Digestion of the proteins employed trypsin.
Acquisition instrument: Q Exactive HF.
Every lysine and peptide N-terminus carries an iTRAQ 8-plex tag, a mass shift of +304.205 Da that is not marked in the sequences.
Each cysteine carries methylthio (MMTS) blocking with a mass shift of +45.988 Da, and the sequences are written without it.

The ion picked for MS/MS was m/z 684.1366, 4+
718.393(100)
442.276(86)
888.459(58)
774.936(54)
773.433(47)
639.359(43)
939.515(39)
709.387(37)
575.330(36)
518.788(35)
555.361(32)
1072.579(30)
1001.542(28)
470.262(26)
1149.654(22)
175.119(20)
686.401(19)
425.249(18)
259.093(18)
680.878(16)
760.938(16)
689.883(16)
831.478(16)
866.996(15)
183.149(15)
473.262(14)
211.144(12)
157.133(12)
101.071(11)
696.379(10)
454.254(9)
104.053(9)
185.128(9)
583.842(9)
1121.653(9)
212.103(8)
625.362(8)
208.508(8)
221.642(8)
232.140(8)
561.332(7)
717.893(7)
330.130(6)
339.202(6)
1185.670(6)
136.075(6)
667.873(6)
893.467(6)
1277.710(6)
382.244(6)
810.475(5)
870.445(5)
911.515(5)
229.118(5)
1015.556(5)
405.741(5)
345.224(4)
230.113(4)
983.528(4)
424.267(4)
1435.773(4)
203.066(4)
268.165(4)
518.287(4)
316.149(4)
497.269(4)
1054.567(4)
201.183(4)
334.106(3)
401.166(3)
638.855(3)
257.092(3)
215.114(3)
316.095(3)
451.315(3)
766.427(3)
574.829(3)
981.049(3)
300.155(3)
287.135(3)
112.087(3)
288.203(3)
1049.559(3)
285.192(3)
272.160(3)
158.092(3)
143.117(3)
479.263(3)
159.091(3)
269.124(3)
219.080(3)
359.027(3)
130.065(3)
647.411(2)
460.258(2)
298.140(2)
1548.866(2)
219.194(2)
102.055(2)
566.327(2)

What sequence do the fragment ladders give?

The 4+ precursor ion, m/z 684.1366, has neutral mass 2732.517 Da.

Start at 19.018 (water plus a proton) and follow the y series from the C-terminus:
y1 175.119: +156.101 = R
y2 232.140: +57.021 = G
y3 345.224: +113.084 = L/I
y4 442.276: +97.052 = P
y5 555.361: +113.085 = L/I
y6 686.401: +131.040 = M
y7 773.433: +87.032 = S
y8 888.459: +115.026 = D
y9 1001.542: +113.083 = L/I
y10 1072.579: +71.037 = A
y11 1185.670: +113.091 = L/I
Delta mass, final y ion to intact peptide (MH+): 1547.85 = residues left unassigned

Series: b; read from: N-terminus; start: a proton (1.007):
b 647.411: +646.404 = possibly R + W, after taking off the terminal +304.21 (order not shown)
b 810.475: +163.064 = Y
b 939.515: +129.040 = E
b 1149.654: +210.139 = possibly L/I + P (order not shown)
b 1277.710: +128.056 = Q
b 1435.773: +158.063 = possibly A + S, or G + T (order not shown)
b 1548.866: +113.093 = L/I

From these steps alone: {646.404}YE{210.139}Q{158.063}LLALDSMLPLGR. Leu and Ile weigh the same, so both are written L.

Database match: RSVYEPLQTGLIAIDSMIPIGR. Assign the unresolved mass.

(+304.21)-RSV weighs 646.407, for the gap of 646.404.
PL weighs 210.137, for the gap of 210.139.
TG weighs 158.069, for the gap of 158.063.
Whole peptide: calculated 2732.520 Da, measured 2732.517.

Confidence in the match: very strong
Matched peaks: [(718.393, "b10^2"), (442.276, "y4"), (888.459, "y8"), (774.936, "b11^2"), (773.433, "y7"), (639.359, "b8^2"), (939.515, "b5"), (709.387, "b10-18^2"), (575.330, "b7^2"), (518.788, "b6^2"), (555.361, "y5"), (1072.579, "y10"), (1001.542, "y9"), (470.262, "b5^2"), (1149.654, "b7"), (175.119, "y1"), (686.401, "y6"), (425.249, "y4-17"), (680.878, "b9-18^2"), (689.883, "b9^2"), (831.478, "b12^2"), (866.996, "b13^2"), (183.149, "internal-PL-28"), (211.144, "internal-PL"), (157.133, "internal-IA-28"), (101.071, "immonium Q"), (104.053, "immonium M"), (185.128, "internal-IA"), (1121.653, "a7"), (212.103, "internal-QT-18"), (221.642, "y4^2"), (232.140, "y2"), (339.202, "internal-PLQ"), (1185.670, "y11"), (136.075, "immonium Y"), (1277.710, "b8"), (810.475, "b4"), (870.445, "y8-18"), (229.118, "internal-ID"), (1015.556, "b16-18^2"), (405.741, "b4^2"), (345.224, "y3"), (230.113, "internal-QT"), (983.528, "y9-18"), (424.267, "y4-18"), (1435.773, "b10"), (203.066, "internal-DS"), (268.165, "internal-PIG"), (316.149, "internal-IDS"), (497.269, "internal-PLQTG"), (1054.567, "y10-18"), (334.106, "internal-DSM"), (215.114, "y2-17"), (316.095, "internal-DSM-18"), (766.427, "b11-17^2"), (981.049, "b15^2"), (300.155, "internal-AID"), (287.135, "internal-QTG"), (112.087, "immonium R-17"), (272.160, "internal-TGL"), (158.092, "y1-17"), (269.124, "internal-QTG-18"), (219.080, "internal-SM"), (647.411, "b3"), (298.140, "internal-IDS-18"), (1548.866, "b11"), (102.055, "immonium E"), (566.327, "b7-18^2")]